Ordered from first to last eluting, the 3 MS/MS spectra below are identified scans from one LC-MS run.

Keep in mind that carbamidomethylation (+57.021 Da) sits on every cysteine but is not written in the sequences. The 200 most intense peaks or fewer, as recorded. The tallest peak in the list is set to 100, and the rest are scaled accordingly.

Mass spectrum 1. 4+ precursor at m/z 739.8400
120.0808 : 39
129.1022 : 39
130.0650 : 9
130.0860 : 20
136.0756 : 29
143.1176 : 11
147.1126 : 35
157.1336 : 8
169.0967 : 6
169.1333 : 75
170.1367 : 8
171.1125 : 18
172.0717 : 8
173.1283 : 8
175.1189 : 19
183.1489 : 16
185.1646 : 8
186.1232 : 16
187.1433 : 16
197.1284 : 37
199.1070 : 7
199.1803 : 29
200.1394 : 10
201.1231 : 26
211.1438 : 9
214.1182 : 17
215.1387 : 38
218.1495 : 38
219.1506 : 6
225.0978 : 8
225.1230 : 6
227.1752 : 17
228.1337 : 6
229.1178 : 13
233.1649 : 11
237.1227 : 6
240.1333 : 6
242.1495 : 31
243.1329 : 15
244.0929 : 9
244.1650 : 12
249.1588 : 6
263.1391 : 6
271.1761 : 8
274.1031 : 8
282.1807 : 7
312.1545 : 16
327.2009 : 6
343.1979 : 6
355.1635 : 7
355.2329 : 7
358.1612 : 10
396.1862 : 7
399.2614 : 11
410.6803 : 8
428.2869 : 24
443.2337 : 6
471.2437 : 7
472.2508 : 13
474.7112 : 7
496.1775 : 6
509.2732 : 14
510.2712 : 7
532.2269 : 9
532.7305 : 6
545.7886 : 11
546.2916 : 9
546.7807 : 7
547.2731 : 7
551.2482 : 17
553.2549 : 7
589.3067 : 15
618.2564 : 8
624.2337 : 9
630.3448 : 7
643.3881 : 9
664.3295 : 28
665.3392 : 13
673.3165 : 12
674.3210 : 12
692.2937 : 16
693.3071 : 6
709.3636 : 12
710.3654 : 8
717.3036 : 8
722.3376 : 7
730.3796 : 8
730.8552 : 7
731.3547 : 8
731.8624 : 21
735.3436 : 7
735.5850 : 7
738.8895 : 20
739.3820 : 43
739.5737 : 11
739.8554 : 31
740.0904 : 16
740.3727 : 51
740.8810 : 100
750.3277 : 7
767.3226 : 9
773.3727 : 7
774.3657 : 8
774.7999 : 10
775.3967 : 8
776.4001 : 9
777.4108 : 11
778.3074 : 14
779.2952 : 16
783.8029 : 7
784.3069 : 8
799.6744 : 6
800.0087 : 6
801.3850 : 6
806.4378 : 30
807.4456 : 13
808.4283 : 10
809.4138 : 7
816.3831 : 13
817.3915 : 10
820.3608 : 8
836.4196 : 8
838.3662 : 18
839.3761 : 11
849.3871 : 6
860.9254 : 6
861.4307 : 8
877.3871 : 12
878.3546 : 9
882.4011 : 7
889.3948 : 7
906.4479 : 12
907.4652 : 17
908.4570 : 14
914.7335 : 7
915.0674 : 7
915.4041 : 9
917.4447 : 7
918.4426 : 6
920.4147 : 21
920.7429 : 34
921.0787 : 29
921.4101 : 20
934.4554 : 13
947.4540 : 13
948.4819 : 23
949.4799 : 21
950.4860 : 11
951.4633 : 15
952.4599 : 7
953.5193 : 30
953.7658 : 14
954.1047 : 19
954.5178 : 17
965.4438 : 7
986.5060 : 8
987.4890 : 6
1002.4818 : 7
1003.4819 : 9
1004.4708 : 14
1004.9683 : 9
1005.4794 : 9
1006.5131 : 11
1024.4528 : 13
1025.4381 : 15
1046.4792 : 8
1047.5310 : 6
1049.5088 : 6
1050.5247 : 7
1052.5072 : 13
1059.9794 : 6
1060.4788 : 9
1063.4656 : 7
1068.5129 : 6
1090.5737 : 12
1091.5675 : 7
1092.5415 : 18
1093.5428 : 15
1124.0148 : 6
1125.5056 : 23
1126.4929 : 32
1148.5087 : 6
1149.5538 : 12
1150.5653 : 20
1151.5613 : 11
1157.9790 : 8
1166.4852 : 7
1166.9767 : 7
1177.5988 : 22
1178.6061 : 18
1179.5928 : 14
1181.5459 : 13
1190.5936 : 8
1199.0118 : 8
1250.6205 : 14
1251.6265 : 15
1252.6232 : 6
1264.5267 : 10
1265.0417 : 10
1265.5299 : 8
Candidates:
#1 PVDENHQQDGDEDSLVSHFYTNPIAK via the M+1 peak [0.90]
Share of listed intensity explained: 33%; Organism: Homo sapiens
Assignments:
mz,ion
120.0808,imm F
129.1022,y1-H2O
130.0860,y1-NH3
136.0756,imm Y
147.1126,y1
169.1333,a2
170.1367,a2 13C
197.1284,b2
200.1394,y2-H2O
201.1231,y2-NH3
218.1495,y2
219.1506,y2 13C
282.1807,int. PIA
312.1545,b3
410.6803,b7++
428.2869,y4
474.7112,b8++
496.1775,int. DENH
532.2269,b9++
532.7305,b9++ 13C
545.7886,y9++
546.2916,y9++ 13C
589.3067,y10++
618.2564,b11++
643.3881,y6
692.2937,b6
717.3036,b19+++
730.3796,y13-NH3++
735.3436,p-NH3++++
774.7999,b14-H2O++
783.8029,b14++
784.3069,b14++ 13C
806.4378,y7
807.4456,y7 13C
820.3608,b7
860.9254,y15++
861.4307,y15++ 13C
920.4147,y24+++
920.7429,y24+++ 13C
921.0787,y24+++ 13C2
921.4101,y24+++ 13C3
953.5193,y8
954.5178,y8 13C
1004.4708,y18++
1004.9683,y18++ 13C
1059.9794,y19-NH3++
1060.4788,y19-NH3++ 13C
1068.5129,y19++
1090.5737,y9
1091.5675,y9 13C
1124.0148,y20-NH3++
1177.5988,y10
1178.6061,y10 13C
1199.0118,b21-NH3++
1264.5267,b22++

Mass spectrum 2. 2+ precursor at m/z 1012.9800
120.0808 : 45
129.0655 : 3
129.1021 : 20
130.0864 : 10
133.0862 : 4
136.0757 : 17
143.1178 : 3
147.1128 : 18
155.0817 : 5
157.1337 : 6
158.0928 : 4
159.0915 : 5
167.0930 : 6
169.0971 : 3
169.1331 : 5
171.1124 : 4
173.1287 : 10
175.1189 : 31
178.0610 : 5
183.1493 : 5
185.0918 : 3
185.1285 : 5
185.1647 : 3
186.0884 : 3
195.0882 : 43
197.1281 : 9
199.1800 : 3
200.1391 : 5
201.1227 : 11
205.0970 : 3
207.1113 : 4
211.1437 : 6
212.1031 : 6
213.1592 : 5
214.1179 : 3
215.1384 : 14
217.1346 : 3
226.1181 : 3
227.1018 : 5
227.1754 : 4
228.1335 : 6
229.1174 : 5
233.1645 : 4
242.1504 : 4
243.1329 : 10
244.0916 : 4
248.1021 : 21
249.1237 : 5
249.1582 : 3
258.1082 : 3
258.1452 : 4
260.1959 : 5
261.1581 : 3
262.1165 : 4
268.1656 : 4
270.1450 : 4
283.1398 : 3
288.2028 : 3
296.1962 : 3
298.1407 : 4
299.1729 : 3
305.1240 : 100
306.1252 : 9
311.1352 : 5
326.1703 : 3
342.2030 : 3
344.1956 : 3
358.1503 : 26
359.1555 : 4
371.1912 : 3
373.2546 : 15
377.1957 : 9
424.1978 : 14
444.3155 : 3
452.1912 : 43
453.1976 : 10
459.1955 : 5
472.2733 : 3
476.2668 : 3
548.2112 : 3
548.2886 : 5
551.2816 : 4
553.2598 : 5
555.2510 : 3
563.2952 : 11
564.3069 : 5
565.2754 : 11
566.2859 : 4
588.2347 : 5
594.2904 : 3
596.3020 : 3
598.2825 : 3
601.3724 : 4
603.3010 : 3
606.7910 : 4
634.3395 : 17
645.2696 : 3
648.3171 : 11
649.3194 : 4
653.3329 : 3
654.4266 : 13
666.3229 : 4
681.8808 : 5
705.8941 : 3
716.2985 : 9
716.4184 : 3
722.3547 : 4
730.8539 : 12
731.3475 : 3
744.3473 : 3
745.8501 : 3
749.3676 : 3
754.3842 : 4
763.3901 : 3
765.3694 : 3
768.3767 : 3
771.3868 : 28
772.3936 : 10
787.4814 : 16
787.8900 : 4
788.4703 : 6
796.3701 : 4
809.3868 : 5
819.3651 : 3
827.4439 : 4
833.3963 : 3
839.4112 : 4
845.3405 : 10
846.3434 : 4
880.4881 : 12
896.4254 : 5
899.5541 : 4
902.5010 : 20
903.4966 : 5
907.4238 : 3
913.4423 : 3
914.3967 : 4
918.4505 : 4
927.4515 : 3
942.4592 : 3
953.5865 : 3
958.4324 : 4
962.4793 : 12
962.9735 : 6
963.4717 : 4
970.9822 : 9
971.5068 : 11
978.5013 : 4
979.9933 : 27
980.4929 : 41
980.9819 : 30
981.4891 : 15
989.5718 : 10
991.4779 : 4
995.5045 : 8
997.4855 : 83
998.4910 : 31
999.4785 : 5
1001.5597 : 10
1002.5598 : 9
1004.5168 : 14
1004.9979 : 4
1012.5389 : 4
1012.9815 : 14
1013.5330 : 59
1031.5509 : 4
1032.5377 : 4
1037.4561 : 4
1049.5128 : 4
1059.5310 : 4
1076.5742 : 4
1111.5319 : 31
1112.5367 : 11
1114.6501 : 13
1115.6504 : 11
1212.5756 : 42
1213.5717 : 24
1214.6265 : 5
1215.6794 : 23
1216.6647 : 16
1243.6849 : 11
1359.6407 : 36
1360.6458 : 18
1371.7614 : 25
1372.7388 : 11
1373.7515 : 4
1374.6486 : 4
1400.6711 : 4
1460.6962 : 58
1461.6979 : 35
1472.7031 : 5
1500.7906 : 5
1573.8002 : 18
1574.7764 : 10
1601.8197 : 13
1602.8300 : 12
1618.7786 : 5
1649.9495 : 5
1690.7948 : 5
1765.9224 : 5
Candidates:
#1 (carb)-GFGFITFTNPEHASVAMR [0.99]
Share of listed intensity explained: 43%; Organism: Homo sapiens
Assignments:
mz,ion
120.0808,imm F
143.1178,int. VA-CO
158.0928,y1-NH3
171.1124,int. VA
175.1189,y1
197.1281,int. IT-H2O
205.0970,int. FG
212.1031,int. NP
215.1384,int. IT
227.1018,int. PE
233.1645,int. FI-CO
248.1021,b2
249.1237,int. TF
258.1452,int. ASV
261.1581,int. FI
305.1240,b3
306.1252,b3 13C
377.1957,y3
424.1978,a4
452.1912,b4
453.1976,b4 13C
476.2668,y4
563.2952,y5
565.2754,b5
598.2825,y11-NH3++
606.7910,y11++
634.3395,y6
648.3171,b6-H2O
649.3194,b6-H2O 13C
666.3229,b6
730.8539,y13++
771.3868,y7
772.3936,y7 13C
896.4254,b8-H2O
997.4855,y9
998.4910,y9 13C
1012.9815,p++
1111.5319,y10
1112.5367,y10 13C
1212.5756,y11
1213.5717,y11 13C
1359.6407,y12
1360.6458,y12 13C
1460.6962,y13
1461.6979,y13 13C

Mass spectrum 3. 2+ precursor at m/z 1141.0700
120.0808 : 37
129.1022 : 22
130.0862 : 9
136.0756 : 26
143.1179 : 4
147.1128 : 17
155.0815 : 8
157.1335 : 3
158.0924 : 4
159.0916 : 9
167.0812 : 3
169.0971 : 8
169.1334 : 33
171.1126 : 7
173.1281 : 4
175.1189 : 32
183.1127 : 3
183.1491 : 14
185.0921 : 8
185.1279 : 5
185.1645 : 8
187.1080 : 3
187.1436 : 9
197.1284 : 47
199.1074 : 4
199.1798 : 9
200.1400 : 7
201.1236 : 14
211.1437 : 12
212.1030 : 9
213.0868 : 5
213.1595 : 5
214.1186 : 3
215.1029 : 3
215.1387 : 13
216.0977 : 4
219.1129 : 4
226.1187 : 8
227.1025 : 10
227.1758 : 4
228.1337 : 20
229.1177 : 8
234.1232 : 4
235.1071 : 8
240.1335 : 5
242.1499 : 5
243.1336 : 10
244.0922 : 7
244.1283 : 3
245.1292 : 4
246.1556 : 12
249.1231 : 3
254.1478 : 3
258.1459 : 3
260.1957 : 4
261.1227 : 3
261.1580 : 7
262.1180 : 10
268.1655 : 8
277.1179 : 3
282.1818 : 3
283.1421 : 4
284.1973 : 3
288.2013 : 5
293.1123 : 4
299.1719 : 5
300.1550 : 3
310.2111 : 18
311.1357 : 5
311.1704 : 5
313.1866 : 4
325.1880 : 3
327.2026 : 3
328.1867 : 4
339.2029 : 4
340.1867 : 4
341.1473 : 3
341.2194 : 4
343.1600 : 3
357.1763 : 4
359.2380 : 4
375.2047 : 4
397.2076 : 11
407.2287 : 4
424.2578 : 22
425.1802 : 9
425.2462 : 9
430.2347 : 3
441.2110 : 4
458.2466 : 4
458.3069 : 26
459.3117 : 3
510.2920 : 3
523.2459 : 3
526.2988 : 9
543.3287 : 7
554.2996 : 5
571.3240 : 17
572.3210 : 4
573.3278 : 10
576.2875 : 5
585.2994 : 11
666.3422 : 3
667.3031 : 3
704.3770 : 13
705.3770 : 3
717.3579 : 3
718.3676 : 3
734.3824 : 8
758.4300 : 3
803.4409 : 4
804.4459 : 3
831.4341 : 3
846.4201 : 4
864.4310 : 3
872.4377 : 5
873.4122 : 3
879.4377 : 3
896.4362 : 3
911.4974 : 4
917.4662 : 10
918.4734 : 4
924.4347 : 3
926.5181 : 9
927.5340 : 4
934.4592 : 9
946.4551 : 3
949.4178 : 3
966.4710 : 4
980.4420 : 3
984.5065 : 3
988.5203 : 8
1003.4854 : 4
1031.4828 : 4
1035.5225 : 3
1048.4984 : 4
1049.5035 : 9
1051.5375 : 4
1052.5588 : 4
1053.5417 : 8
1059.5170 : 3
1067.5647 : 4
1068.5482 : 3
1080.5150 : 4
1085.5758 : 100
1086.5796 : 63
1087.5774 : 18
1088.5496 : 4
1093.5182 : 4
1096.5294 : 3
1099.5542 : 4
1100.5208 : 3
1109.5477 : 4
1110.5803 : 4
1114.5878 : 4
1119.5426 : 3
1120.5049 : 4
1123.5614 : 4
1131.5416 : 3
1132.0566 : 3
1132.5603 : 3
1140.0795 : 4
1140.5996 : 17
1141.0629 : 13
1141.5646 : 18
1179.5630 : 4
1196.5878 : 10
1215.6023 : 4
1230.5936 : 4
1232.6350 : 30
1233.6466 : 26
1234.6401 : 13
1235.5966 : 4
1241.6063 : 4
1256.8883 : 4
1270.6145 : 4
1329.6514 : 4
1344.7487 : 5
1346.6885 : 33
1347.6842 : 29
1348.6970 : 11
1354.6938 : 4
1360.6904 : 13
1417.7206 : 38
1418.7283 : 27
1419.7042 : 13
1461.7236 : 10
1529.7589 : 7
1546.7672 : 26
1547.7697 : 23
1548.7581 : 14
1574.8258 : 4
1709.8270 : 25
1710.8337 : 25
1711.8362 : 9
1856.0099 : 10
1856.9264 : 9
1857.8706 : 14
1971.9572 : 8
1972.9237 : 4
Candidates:
#1 PVLNFYEANFPANVMDVIAR via the M+1 peak [0.90]
Share of listed intensity explained: 57%; Organism: Homo sapiens
Assignments:
mz,ion
120.0808,imm F
136.0756,imm Y
157.1335,int. IA-CO
158.0924,y1-NH3
169.0971,int. PA
169.1334,a2
175.1189,y1
185.1279,int. IA
185.1645,int. VL-CO
187.1080,int. DV-CO
197.1284,b2
200.1400,int. LN-CO
213.1595,int. VL
214.1186,int. NV
215.1029,int. DV
228.1337,int. LN
234.1232,int. NF-CO
245.1292,int. FP
246.1556,y2
262.1180,int. NF
283.1421,int. FY-CO
284.1973,int. VIA
293.1123,int. YE
310.2111,b3
311.1357,int. FY
327.2026,int. VLN
328.1867,int. DVI
359.2380,y3
375.2047,int. LNF
407.2287,b4-NH3
424.2578,b4
425.1802,int. NFY
458.3069,y4
459.3117,y4 13C
543.3287,a5
554.2996,b5-NH3
571.3240,b5
573.3278,y5
704.3770,y6
705.3770,y6 13C
717.3579,b6-NH3
718.3676,b6-NH3 13C
734.3824,b6
803.4409,y7
804.4459,y7 13C
846.4201,y15-H2O++
934.4592,b8
988.5203,y9
1031.4828,b9-NH3
1048.4984,b9
1049.5035,b9 13C
1067.5647,y10-H2O
1068.5482,y10-NH3
1085.5758,y10
1086.5796,y10 13C
1087.5774,y10 13C2
1215.6023,y11-NH3
1232.6350,y11
1233.6466,y11 13C
1234.6401,y11 13C2
1329.6514,y12-NH3
1346.6885,y12
1347.6842,y12 13C
1348.6970,y12 13C2
1417.7206,y13
1418.7283,y13 13C
1529.7589,y14-NH3
1546.7672,y14
1547.7697,y14 13C
1709.8270,y15
1710.8337,y15 13C
1711.8362,y15 13C2

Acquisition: Organism: Homo sapiens. Sample conditions: run type: fraction series; strain: HEK293; material: cells; dose: 250 µg peptide; fraction: 02. Enzyme: trypsin. Frag. method: HCD.